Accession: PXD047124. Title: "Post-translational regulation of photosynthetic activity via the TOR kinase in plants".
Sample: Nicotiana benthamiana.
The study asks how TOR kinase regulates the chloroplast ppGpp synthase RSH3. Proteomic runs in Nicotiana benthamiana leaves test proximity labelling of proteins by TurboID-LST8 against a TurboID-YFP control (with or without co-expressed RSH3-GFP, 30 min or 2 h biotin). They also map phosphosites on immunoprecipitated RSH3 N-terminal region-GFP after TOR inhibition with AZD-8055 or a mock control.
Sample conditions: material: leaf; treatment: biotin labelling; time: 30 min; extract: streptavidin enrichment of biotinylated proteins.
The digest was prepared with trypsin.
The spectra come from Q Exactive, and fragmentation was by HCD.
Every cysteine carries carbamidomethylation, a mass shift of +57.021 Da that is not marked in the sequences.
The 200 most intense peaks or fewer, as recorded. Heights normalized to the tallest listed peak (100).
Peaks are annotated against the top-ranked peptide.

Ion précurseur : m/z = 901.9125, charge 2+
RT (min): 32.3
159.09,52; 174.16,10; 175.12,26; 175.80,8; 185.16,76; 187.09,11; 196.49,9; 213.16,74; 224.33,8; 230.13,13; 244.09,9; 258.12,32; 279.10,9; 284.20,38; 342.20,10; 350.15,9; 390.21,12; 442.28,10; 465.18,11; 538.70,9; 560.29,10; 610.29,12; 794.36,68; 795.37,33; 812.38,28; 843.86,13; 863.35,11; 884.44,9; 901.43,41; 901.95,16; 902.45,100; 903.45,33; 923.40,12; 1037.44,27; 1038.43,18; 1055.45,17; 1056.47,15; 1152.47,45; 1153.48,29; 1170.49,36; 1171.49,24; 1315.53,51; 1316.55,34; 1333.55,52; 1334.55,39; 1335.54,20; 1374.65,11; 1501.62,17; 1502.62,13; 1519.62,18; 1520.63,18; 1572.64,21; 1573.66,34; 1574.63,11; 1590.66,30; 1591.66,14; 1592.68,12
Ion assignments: y1 +R at 175.12, y3 +SQ at 390.21, y5 +GY at 610.29, y6 +W(+15.99) at 812.38, y8 +NE at 1055.45, y9 +D at 1170.49, y10 +Y at 1333.55, y11 +W at 1519.62, y12 +A at 1590.66, b2 +VI at 213.16, b3 +A at 284.20, y6-H2O at 794.36, y7-H2O at 923.40, y8-H2O at 1037.44, y9-H2O at 1152.47, y10-H2O at 1315.53, y11-H2O at 1501.62, y12-H2O at 1572.64, y13-NH3++ at 843.86, a2 at 185.16, internal AW-CO at 230.13, internal NE at 244.09, internal AW at 258.12, internal YD at 279.10, internal WY at 350.15, internal WYD at 465.18, imm(W) at 159.09, y6-H2O 13C at 795.37, y8 13C at 1056.47, y9-H2O 13C at 1153.48, y9 13C at 1171.49, y10-H2O 13C at 1316.55, y10 13C at 1334.55, y10 13C2 at 1335.54, y11-H2O 13C at 1502.62, y11 13C at 1520.63, y12 13C at 1591.66
Shortlist:
1) VIAWYDNEW(+15.99)GYSQR, probability 90%
Modified residues: oxidation on W9
Elemental formula: C83H111N21O25
Precursor mass error: +2.5 ppm
Explained intensity: 73%
Bond coverage: 9 of 13
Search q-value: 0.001
Measured neutral mass: 1801.810 Da